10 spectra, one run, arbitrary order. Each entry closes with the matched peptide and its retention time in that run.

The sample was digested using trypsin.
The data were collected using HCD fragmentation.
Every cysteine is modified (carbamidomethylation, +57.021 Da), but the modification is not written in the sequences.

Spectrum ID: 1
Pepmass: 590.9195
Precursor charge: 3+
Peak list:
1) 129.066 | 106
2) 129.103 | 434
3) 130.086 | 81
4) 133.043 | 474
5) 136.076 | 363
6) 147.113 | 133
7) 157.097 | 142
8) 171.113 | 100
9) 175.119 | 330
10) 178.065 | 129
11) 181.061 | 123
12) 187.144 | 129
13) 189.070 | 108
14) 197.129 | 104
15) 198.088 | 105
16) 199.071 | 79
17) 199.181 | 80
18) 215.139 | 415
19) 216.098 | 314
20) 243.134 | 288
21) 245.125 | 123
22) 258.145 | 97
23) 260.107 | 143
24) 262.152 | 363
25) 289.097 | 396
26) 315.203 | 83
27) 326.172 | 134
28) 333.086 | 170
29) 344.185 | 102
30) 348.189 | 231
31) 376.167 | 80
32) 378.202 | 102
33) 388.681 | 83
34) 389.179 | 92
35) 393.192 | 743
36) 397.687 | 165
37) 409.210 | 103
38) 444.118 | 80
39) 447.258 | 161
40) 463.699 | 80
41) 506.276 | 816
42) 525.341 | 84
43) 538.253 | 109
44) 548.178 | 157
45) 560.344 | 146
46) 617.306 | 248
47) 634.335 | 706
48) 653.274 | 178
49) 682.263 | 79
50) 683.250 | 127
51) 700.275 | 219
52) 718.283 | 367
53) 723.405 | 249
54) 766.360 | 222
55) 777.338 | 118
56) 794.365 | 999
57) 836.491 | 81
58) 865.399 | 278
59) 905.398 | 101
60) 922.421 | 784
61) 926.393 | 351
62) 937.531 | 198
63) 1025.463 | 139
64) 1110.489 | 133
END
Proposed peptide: SQCN[+0.9840]GLGMGACQIMSR - 0.95
Peak assignments:
ion	m/z
internal GA	129.07
C(cam) immonium	133.04
internal GL	171.11
y1	175.12
internal GM	189.07
b2-H2O	198.09
b2-NH3	199.07
b2	216.10
y2-NH3	245.13
internal MGA	260.11
y2	262.15
internal QC	289.10
internal CN[+0.9840]G	333.09
y3-NH3	376.17
y6-H2O(2+)	388.68
y3	393.19
y6(2+)	397.69
y4	506.28
b5	548.18
y5-NH3	617.31
y5	634.34
b7-H2O	700.28
b7	718.28
y6-NH3	777.34
y6	794.37
y7	865.40
y8-NH3	905.40
y8	922.42
y10	1110.49
Retention time: 42.7 min

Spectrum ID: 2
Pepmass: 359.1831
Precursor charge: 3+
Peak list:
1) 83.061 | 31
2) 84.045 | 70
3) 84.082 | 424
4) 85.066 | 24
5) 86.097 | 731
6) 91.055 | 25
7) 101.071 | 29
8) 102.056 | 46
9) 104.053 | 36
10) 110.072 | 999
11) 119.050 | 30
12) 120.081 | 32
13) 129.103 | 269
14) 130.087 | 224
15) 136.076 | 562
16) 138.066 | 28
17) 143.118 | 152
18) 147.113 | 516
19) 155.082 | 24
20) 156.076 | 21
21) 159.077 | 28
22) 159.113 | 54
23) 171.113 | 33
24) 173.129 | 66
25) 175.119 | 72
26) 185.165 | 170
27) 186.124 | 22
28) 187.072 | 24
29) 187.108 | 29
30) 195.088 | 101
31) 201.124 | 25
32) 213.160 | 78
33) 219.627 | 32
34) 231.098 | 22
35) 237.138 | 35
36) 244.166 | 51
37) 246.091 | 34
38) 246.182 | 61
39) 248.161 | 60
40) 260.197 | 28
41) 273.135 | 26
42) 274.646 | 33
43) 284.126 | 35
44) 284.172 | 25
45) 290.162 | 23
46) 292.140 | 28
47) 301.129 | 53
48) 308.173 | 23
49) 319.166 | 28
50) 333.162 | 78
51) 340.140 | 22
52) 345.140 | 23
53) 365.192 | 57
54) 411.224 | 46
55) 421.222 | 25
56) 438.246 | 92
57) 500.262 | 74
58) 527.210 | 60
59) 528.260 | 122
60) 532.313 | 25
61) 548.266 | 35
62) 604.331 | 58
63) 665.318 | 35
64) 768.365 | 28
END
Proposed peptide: HGIGYHYTK - 0.99
Peak assignments:
ion	m/z
K-NH3 immonium	84.08
L/I immonium	86.10
H immonium	110.07
y1-H2O	129.10
y1-NH3	130.09
Y immonium	136.08
internal GI-CO	143.12
y1	147.11
internal GI	171.11
b2	195.09
y2	248.16
internal YH-CO	273.14
y4(2+)	274.65
b3-H2O	290.16
internal YH	301.13
b3	308.17
b6(2+)	333.16
b4	365.19
y3	411.22
a5	500.26
b5	528.26
b6	665.32
y6	768.37
Retention time: 10.4 min

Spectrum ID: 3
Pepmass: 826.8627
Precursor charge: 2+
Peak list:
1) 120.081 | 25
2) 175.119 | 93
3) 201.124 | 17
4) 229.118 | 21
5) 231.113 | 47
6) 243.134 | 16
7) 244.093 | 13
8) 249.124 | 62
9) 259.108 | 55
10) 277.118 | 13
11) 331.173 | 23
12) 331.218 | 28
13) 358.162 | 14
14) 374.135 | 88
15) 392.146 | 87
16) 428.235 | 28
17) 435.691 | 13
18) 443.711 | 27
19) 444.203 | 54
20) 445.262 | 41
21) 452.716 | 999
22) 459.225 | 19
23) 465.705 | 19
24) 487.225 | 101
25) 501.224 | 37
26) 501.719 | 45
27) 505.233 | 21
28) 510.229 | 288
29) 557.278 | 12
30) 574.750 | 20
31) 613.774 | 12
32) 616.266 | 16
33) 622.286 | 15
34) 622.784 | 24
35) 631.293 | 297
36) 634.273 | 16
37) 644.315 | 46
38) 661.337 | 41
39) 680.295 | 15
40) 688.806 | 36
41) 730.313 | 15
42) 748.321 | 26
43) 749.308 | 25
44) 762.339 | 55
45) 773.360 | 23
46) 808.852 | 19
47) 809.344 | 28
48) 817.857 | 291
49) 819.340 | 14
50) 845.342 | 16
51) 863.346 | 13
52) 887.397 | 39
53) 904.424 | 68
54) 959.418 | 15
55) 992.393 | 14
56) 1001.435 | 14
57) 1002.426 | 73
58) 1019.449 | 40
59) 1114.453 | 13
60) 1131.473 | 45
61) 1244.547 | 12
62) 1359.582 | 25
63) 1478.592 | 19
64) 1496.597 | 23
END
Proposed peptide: EFDLEN[+0.9840]NESENRR - 0.99
Peak assignments:
ion	m/z
F immonium	120.08
y1	175.12
internal DL-CO	201.12
internal DL	229.12
internal LE	243.13
internal NE	244.09
a2	249.12
b2-H2O	259.11
b2	277.12
y2	331.22
internal DLE	358.16
b3-H2O	374.14
b3	392.15
y3-NH3	428.24
y7-H2O(2+)	443.71
y7-NH3(2+)	444.20
y3	445.26
y7(2+)	452.72
b4-H2O	487.23
y8-H2O(2+)	501.22
y8-NH3(2+)	501.72
b4	505.23
y8(2+)	510.23
y4-NH3	557.28
y9(2+)	574.75
b5-H2O	616.27
y10-H2O(2+)	622.29
y10-NH3(2+)	622.78
y10(2+)	631.29
b5	634.27
y5-NH3	644.32
y5	661.34
y11-NH3(2+)	680.30
y11(2+)	688.81
b6	749.31
y12(2+)	762.34
y6-NH3	773.36
p-H2O(2+)	817.86
b7-H2O	845.34
b7	863.35
y7-NH3	887.40
y7	904.42
b8	992.39
y8-H2O	1001.44
y8-NH3	1002.43
y8	1019.45
y9-NH3	1131.47
y10-NH3	1244.55
y11-NH3	1359.58
b12	1478.59
Retention time: 25.6 min

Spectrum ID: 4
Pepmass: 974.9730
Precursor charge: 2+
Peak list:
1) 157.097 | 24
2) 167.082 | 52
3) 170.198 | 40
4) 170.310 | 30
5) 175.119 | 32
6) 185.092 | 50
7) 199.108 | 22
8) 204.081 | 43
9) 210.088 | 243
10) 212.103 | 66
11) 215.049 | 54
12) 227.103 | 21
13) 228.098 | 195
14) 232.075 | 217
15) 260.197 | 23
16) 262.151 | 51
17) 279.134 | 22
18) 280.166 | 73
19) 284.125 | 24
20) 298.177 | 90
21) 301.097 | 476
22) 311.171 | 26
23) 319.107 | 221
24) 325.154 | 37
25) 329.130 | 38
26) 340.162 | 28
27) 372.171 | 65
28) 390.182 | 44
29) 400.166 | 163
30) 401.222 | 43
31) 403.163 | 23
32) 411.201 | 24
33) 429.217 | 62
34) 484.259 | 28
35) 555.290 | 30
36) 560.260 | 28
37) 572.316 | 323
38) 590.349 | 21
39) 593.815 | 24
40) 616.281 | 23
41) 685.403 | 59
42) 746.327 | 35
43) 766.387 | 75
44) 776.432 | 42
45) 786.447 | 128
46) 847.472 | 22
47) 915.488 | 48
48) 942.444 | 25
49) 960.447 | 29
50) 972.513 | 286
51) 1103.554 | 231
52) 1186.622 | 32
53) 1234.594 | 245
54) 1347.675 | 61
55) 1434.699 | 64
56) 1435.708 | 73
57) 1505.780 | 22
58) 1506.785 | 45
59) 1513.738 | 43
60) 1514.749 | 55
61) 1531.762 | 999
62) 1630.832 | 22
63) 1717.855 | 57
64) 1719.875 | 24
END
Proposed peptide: ACSVPSLMMGETLPNVSR - 0.99
Peak assignments:
ion	m/z
internal PS-CO	157.10
internal PS-H2O	167.08
y1	175.12
internal PS	185.09
a2	204.08
internal PN	212.10
b2	232.08
y2	262.15
internal PSL-H2O	280.17
internal PSL	298.18
b3-H2O	301.10
internal PNV	311.17
b3	319.11
b4-H2O	400.17
internal PSLM	429.22
y5-NH3	555.29
internal PSLMM	560.26
y5	572.32
y6	685.40
y14(2+)	766.39
y7	786.45
y8	915.49
y9	972.51
y10	1103.55
y11	1234.59
y12	1347.68
y13	1434.70
y13 13C	1435.71
y14-NH3	1514.75
y14	1531.76
y15	1630.83
y16	1717.86
Retention time: 58.5 min

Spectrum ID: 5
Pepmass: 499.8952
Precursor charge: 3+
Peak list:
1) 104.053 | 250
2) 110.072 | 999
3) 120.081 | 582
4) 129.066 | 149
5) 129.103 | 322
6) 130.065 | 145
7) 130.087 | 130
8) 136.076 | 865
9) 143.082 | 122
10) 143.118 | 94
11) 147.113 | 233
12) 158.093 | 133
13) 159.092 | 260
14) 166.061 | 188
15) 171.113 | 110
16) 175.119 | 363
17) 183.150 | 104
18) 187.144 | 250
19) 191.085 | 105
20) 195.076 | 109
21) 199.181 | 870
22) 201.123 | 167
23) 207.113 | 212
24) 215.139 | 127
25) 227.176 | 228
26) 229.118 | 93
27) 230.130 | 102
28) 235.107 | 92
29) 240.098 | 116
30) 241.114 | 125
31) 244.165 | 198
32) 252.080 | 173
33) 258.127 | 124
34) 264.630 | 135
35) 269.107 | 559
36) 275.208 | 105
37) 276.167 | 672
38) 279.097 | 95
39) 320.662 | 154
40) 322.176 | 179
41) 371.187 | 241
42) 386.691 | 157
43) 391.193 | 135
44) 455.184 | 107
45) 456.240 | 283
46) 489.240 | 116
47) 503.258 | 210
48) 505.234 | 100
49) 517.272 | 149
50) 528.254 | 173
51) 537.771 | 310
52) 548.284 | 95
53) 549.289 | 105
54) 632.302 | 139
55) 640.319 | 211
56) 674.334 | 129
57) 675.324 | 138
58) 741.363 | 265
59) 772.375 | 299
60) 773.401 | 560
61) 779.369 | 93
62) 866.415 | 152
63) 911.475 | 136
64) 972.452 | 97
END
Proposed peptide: MHWAAEPFHDTR - 0.99
Peak assignments:
ion	m/z
M immonium	104.05
H immonium	110.07
F immonium	120.08
y1-NH3	158.09
W immonium	159.09
y1	175.12
a2	241.11
y4(2+)	264.63
b2	269.11
y2	276.17
y6(2+)	386.69
y3	391.19
b3	455.18
y4	528.25
y5	675.32
y6	772.38
y8	972.45
Retention time: 30.5 min

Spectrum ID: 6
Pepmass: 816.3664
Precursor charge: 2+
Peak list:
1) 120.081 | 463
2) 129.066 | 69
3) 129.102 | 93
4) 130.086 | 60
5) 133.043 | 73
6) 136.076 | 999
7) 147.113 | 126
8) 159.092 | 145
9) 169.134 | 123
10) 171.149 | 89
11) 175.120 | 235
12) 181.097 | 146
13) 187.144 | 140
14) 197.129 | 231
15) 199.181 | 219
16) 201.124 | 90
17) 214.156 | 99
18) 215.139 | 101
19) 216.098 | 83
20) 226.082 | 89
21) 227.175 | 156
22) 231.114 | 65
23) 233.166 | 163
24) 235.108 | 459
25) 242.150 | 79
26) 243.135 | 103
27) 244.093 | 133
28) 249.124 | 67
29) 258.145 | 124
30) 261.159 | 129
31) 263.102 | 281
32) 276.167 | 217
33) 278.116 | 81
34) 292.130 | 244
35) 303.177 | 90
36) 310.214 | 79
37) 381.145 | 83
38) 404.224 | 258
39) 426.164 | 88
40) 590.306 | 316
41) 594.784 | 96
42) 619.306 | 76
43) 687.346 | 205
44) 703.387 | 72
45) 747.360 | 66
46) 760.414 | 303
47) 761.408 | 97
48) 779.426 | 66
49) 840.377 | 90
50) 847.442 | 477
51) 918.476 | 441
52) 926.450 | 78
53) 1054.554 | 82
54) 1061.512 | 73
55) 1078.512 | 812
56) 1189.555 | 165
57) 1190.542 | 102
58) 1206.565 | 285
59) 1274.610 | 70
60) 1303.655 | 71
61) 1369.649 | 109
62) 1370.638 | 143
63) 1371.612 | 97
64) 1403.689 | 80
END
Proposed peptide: N[+0.9840]FYQCASGLWTQR - 0.98
Peak assignments:
ion	m/z
F immonium	120.08
C(cam) immonium	133.04
Y immonium	136.08
W immonium	159.09
y1	175.12
internal ASG	216.10
a2	235.11
internal SGL	258.15
b2	263.10
internal YQ	292.13
y2	303.18
y3	404.22
b3	426.16
y4	590.31
y10-H2O(2+)	594.78
y5	703.39
y6	760.41
y7	847.44
y8	918.48
y9	1078.51
y10-NH3	1189.56
y10	1206.57
Retention time: 66.5 min

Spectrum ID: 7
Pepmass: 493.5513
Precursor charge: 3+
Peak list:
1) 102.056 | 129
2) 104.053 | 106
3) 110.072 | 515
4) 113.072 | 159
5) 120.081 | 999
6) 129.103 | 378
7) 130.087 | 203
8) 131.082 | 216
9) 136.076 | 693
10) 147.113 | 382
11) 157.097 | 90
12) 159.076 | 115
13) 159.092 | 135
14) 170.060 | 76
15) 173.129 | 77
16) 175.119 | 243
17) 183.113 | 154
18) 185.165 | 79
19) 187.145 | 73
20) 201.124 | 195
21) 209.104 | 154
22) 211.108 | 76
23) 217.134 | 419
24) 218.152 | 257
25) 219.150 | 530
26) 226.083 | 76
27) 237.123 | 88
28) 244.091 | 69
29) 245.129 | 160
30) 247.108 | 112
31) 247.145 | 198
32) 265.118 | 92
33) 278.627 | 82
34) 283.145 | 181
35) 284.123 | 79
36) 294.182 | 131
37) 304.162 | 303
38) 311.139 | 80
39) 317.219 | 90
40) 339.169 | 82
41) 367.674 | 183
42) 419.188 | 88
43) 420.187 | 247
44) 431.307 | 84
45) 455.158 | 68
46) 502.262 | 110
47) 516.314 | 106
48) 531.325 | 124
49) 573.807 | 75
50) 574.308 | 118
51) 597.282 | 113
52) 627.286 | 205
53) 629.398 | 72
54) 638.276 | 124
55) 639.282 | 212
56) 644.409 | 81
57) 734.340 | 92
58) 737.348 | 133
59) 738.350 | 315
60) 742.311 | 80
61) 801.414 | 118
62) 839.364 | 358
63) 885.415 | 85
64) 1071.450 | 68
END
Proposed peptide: PFYTMPDAHDER - 0.99
Peak assignments:
ion	m/z
E immonium	102.06
M immonium	104.05
H immonium	110.07
F immonium	120.08
Y immonium	136.08
y1	175.12
a2	217.13
b2	245.13
y4(2+)	278.63
internal PDA	284.12
y2	304.16
y3	419.19
y7(2+)	420.19
y5	627.29
y6	742.31
y7	839.36
y9	1071.45
Retention time: 33.1 min

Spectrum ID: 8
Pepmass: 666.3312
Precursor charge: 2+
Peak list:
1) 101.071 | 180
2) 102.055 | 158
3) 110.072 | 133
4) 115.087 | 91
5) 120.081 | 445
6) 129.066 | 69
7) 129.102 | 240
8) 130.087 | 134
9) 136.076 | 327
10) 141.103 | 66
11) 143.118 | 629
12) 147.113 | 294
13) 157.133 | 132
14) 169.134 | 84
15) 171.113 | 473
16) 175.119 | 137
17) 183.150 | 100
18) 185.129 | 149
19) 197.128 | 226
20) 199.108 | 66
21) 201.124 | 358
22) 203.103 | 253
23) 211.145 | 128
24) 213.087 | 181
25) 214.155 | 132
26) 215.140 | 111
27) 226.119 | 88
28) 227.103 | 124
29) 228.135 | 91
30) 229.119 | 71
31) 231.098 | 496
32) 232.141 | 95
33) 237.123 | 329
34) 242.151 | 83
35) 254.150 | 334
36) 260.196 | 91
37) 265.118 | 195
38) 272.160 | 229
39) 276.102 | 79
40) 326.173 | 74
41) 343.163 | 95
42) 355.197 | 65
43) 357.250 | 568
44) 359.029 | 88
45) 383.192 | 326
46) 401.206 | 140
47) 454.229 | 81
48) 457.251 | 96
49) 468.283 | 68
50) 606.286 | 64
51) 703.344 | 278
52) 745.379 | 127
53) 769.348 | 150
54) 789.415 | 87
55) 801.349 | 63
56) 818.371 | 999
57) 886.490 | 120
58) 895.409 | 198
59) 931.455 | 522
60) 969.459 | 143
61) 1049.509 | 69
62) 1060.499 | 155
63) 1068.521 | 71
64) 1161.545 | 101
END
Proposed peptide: GLTEIN[+0.9840]GCEPLK - 0.99
Peak assignments:
ion	m/z
E immonium	102.06
y1-H2O	129.10
y1-NH3	130.09
a2	143.12
y1	147.11
b2	171.11
internal PL-CO	183.15
internal LT-H2O	197.13
internal EP-CO	199.11
internal IN[+0.9840]-CO	201.12
internal TE-CO	203.10
internal PL	211.15
internal TE-H2O	213.09
internal LT	215.14
internal EP	227.10
internal IN[+0.9840]	229.12
internal TE	231.10
b3-H2O	254.15
y2	260.20
b3	272.16
y3	357.25
b4-H2O	383.19
b4	401.21
y4-H2O	468.28
y6	703.34
y7-NH3	801.35
y7	818.37
y8	931.46
y9	1060.50
y10	1161.55
Retention time: 36.5 min

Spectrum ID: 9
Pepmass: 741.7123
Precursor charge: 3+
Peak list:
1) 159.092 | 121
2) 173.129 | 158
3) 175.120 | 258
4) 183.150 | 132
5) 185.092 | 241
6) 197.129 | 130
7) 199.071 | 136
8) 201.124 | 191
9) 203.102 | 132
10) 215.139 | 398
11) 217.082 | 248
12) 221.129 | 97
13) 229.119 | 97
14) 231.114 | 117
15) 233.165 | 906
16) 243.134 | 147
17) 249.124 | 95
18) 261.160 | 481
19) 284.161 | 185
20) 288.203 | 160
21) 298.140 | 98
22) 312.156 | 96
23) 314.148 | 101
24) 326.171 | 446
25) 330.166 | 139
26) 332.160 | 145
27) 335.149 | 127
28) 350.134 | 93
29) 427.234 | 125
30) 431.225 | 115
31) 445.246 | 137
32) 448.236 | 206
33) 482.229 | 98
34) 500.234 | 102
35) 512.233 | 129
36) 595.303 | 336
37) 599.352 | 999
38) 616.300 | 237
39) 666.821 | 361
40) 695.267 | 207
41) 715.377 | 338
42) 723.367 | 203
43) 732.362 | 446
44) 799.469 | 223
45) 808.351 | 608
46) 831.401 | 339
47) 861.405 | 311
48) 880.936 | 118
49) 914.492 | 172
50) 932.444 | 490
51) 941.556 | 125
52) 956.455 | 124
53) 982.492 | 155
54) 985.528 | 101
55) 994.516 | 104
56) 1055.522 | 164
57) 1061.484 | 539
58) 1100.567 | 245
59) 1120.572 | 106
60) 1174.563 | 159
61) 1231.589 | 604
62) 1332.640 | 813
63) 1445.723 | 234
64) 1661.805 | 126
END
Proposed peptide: IFTTVSEITGLEAEHFLCR - 0.99
Peak assignments:
ion	m/z
internal TV-CO	173.13
y1	175.12
internal TT-H2O	185.09
internal IT-H2O	197.13
internal SE-H2O	199.07
internal TV	201.12
internal TT	203.10
internal IT	215.14
internal SE	217.08
internal FT-CO	221.13
internal FT-H2O	231.11
a2	233.17
internal EI	243.13
internal FT	249.12
b2	261.16
internal SEI-H2O	312.16
internal SEI	330.17
y2	335.15
b4-H2O	445.25
y3	448.24
y4	595.30
y10(2+)	616.30
y11(2+)	666.82
y12(2+)	723.37
y5	732.36
y14(2+)	831.40
y6	861.41
y15(2+)	880.94
y7	932.44
y18(2+)	1055.52
y8	1061.48
y9	1174.56
y10	1231.59
y11	1332.64
y12	1445.72
y14	1661.81
Retention time: 71.1 min

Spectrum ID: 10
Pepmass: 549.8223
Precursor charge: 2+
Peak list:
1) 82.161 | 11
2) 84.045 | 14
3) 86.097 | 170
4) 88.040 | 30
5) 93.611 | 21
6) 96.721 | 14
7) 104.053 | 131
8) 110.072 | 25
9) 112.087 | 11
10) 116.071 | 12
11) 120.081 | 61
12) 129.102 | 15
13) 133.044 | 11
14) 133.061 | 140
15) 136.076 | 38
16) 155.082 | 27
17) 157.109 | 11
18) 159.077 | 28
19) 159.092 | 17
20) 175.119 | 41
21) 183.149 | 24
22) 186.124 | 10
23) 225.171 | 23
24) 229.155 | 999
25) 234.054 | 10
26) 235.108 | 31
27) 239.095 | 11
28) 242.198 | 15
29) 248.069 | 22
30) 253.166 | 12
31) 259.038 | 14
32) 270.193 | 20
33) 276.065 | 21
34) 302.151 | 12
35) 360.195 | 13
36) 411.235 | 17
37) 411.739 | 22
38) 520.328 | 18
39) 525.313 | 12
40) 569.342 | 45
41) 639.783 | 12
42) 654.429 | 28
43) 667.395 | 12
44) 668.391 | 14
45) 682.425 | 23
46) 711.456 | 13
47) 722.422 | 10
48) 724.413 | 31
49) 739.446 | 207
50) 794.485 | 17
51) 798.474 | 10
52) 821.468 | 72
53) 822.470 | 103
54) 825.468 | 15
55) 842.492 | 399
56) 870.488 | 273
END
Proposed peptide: RIPTTIGMPL - 0.98
Peak assignments:
ion	m/z
L/I immonium	86.10
M immonium	104.05
R-NH3 immonium	112.09
y2	229.16
a2	242.20
b2-NH3	253.17
b2	270.19
y3	360.20
b5	569.34
a6	654.43
b6	682.43
a7	711.46
b7-NH3	722.42
b7	739.45
a8	842.49
b8	870.49
Retention time: 49.9 min